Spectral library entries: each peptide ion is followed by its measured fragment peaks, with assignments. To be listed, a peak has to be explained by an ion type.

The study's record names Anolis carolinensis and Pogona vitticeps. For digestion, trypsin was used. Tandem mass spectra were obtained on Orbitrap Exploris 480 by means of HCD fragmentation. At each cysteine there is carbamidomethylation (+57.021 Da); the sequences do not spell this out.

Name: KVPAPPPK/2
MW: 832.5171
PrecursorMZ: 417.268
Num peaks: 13
129.1028 100 y1-H2O
130.0870 6 y1-NH3
147.1130 8 y1
210.1610 3 b2-H2O
228.1721 6 b2
244.1667 5 y2
303.6852 13 y6²⁺
341.2202 11 y3
420.2604 3 y4-H2O
438.2731 58 y4
509.3119 3 y5
606.3633 30 y6
705.4312 3 y7
P(correct): 99%

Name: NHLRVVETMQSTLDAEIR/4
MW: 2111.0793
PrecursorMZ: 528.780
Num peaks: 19
175.1199 18 y1
235.0843 9 b2-NH3
252.1110 12 b2
288.2040 41 y2
417.2454 13 y3
466.2601 12 b8-H2O²⁺
466.7578 25 b8-NH3²⁺
475.2678 46 b8²⁺
488.2813 43 y4
532.2792 8 b9-NH3²⁺
532.7782 9 b9-NH3²⁺ iso1
603.3107 100 y5
639.8282 13 b11-NH3²⁺
716.3965 30 y6
719.4322 12 b6
848.4741 14 b7
931.5017 11 b8-H2O
1080.5699 12 b9
1081.5748 12 b9 iso1
P(correct): 99%

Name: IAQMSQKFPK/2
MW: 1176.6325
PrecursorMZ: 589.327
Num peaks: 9
129.1028 70 y1-H2O
157.1340 49 a2
244.1658 100 y2
391.2367 38 y3
488.2599 80 y8-H2O²⁺
488.7535 69 y8-NH3²⁺
734.4224 78 y6
865.4690 96 y7
993.5199 43 y8
P(correct): 99%